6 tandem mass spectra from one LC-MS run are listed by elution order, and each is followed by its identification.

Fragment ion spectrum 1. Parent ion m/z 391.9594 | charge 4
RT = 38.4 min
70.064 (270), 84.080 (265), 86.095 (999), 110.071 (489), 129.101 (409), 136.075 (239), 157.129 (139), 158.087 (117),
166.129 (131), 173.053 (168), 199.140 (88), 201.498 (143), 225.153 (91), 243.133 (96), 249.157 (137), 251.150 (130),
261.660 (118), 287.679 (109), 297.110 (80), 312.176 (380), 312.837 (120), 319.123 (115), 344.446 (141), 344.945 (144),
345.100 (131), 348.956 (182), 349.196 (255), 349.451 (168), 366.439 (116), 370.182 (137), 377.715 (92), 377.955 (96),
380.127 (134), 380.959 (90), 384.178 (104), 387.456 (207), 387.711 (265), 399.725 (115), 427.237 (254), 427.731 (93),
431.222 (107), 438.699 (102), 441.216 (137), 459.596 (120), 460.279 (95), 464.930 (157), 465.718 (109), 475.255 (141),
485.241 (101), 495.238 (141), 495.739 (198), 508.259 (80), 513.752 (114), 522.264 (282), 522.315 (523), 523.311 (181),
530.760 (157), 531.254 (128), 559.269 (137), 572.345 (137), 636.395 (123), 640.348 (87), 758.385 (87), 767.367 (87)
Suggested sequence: GDLKTDHYLPIHR, 95%
Interpreted peaks: [(312.176, "y2"), (522.315, "y4"), (261.660, "y4 2+"), (640.348, "y10 2+"), (427.237, "y10 3+"), (464.930, "y11 3+"), (173.053, "b2"), (767.367, "b7"), (465.718, "b8 2+"), (522.264, "b9 2+"), (513.752, "b9-NH3 2+"), (387.456, "precursor-H2O 4+"), (387.711, "precursor-NH3 4+"), (251.150, "int(IH)"), (70.064, "imm. P"), (84.080, "imm. K-NH3"), (86.095, "imm. L/I"), (110.071, "imm. H"), (136.075, "imm. Y")]

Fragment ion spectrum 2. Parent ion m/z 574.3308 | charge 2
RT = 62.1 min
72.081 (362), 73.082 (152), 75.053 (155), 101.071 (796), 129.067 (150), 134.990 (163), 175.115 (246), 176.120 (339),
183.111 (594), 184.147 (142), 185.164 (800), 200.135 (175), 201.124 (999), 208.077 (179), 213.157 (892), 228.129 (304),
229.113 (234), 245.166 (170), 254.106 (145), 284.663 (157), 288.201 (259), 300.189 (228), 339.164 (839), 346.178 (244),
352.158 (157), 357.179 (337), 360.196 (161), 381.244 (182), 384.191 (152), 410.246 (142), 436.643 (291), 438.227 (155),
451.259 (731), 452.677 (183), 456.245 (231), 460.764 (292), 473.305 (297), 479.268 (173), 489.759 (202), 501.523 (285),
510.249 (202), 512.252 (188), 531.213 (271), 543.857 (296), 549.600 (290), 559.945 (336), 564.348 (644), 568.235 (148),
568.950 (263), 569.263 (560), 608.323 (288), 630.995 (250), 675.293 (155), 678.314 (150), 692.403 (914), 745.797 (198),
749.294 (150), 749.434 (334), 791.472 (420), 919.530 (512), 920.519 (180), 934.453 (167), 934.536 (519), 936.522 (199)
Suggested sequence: EVQVQYLLR, 98%
Interpreted peaks: [(288.201, "y2"), (564.348, "y4"), (692.403, "y5"), (791.472, "y6"), (919.530, "y7"), (229.113, "b2"), (357.179, "b3"), (456.245, "b4"), (339.164, "b3-H2O"), (438.227, "b4-H2O"), (201.124, "a2"), (72.081, "imm. V"), (101.071, "imm. Q")]

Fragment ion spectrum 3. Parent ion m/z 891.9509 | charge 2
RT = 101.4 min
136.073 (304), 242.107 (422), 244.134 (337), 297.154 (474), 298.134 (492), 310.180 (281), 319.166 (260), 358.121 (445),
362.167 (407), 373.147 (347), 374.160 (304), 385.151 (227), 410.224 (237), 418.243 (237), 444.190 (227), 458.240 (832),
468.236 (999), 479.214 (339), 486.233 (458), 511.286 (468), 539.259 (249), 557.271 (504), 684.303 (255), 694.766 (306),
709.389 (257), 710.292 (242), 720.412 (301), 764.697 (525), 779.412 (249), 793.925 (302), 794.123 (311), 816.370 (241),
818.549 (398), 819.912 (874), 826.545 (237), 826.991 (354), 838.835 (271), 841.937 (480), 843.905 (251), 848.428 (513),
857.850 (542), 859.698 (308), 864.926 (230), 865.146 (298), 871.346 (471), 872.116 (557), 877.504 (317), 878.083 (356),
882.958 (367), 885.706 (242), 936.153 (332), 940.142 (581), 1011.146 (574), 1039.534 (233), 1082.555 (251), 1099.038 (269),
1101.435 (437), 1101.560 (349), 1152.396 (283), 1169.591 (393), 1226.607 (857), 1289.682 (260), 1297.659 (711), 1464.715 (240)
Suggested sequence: SGPMLAGSGFFEAVISGR, 90%
Interpreted peaks: [(319.166, "y3"), (1082.555, "y10"), (1169.591, "y11"), (1226.607, "y12"), (1297.659, "y13"), (819.912, "y16 2+"), (848.428, "y17 2+"), (373.147, "b4"), (486.233, "b5"), (557.271, "b6"), (1464.715, "b15"), (468.236, "b5-H2O"), (539.259, "b6-H2O"), (458.240, "a5")]

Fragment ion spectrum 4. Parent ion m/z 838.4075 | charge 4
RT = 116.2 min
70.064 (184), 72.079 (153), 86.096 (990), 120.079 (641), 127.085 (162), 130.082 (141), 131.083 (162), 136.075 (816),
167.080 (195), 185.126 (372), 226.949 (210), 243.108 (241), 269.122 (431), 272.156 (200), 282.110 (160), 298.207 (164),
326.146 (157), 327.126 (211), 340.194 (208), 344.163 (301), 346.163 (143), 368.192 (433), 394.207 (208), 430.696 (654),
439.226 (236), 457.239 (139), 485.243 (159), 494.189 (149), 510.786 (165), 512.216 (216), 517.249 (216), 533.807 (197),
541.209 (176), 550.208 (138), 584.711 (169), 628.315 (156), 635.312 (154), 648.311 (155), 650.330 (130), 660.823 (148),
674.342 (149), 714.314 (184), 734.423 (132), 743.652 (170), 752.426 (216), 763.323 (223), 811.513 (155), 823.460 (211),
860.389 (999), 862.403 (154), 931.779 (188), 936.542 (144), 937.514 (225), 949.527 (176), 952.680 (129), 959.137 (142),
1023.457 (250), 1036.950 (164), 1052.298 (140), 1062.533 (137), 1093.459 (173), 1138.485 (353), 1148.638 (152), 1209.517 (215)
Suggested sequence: GGPGVASILAIGTANPDNFFNQADYPDYYFR, 90%
Interpreted peaks: [(485.243, "y3"), (648.311, "y4"), (763.323, "y5"), (860.389, "y6"), (430.696, "y6 2+"), (1023.457, "y7"), (1138.485, "y8"), (1209.517, "y9"), (1093.459, "y17 2+"), (269.122, "b4"), (368.192, "b5"), (439.226, "b6"), (752.426, "b9"), (823.460, "b10"), (936.542, "b11"), (734.423, "b9-H2O"), (340.194, "a5"), (185.126, "int(LA)"), (243.108, "int(NQ)"), (272.156, "int(ASI)"), (327.126, "int(NPD)"), (70.064, "imm. P"), (72.079, "imm. V"), (86.096, "imm. L/I"), (120.079, "imm. F"), (136.075, "imm. Y")]

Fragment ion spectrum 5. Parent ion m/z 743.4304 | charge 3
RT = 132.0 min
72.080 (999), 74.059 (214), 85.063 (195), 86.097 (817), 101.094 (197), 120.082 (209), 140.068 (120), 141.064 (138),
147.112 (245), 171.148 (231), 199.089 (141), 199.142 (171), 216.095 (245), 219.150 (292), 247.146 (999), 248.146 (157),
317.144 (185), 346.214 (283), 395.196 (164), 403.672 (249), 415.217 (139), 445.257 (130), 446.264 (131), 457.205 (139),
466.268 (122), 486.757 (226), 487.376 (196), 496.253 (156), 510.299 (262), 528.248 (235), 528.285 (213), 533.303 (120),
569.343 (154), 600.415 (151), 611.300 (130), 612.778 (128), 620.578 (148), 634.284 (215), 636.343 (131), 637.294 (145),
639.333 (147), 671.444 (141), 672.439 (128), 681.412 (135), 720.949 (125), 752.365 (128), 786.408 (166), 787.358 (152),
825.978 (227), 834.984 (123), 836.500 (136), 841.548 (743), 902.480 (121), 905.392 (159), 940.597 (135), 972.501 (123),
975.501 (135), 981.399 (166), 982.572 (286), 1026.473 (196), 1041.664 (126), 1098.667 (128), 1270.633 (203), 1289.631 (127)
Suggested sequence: VFVVDPMLATGGTVVAALNLIK, 90%
Interpreted peaks: [(147.112, "y1"), (74.059, "y1 2+"), (600.415, "y5"), (671.444, "y6"), (841.548, "y8"), (1041.664, "y10"), (1098.667, "y11"), (720.949, "y15 2+"), (834.984, "y17 2+"), (247.146, "b2"), (346.214, "b3"), (569.343, "y12-H2O 2+"), (825.978, "y17-H2O 2+"), (982.572, "y20-H2O 2+"), (1270.633, "b13-H2O"), (219.150, "a2"), (171.148, "int(VV-CO)"), (199.142, "int(VV)"), (216.095, "int(TGG)"), (317.144, "int(TGGT)"), (72.080, "imm. V"), (86.097, "imm. L/I"), (120.082, "imm. F")]

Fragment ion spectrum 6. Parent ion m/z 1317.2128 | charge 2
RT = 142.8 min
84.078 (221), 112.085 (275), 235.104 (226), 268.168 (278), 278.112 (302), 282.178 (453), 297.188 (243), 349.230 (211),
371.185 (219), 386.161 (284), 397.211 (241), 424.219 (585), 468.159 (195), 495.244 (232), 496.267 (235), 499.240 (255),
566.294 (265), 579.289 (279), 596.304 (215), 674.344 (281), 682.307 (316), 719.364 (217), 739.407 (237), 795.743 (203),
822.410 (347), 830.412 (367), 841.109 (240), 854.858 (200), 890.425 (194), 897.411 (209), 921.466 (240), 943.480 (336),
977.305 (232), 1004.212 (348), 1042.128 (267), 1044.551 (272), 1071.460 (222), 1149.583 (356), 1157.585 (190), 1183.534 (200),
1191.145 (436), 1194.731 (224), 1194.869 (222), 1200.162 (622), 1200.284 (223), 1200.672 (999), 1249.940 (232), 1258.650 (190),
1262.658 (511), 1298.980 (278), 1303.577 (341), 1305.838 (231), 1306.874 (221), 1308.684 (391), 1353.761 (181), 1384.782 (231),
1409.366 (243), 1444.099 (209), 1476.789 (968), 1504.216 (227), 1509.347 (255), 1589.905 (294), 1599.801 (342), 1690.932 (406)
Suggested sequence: AYPLADAQLTITILDLVQQAANYK, 99%
Interpreted peaks: [(424.219, "y3"), (566.294, "y5"), (822.410, "y7"), (921.466, "y8"), (1149.583, "y10"), (1262.658, "y11"), (1476.789, "y13"), (1589.905, "y14"), (1690.932, "y15"), (1200.162, "y22 2+"), (235.104, "b2"), (830.412, "b8"), (943.480, "b9"), (1044.551, "b10"), (1258.650, "b12"), (1191.145, "y22-H2O 2+"), (1353.761, "b13-H2O"), (1308.684, "precursor-NH3 2+"), (596.304, "int(PLADAQ)"), (1200.672, "y22 2+ isotope")]

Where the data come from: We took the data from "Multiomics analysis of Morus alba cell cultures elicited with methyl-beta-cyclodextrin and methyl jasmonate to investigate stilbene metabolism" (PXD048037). Sample species: Morus alba. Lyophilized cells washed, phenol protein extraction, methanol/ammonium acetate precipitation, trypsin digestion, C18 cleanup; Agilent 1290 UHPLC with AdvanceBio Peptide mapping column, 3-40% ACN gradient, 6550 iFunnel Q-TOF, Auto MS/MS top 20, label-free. Conditions of this sample: material: suspension culture cells; extract: total protein, phenol extraction, tryptic digest. Digestion was done with trypsin. The fragmentation method was CID, and the measurements were made on 6550 iFunnel Q-TOF LC/MS.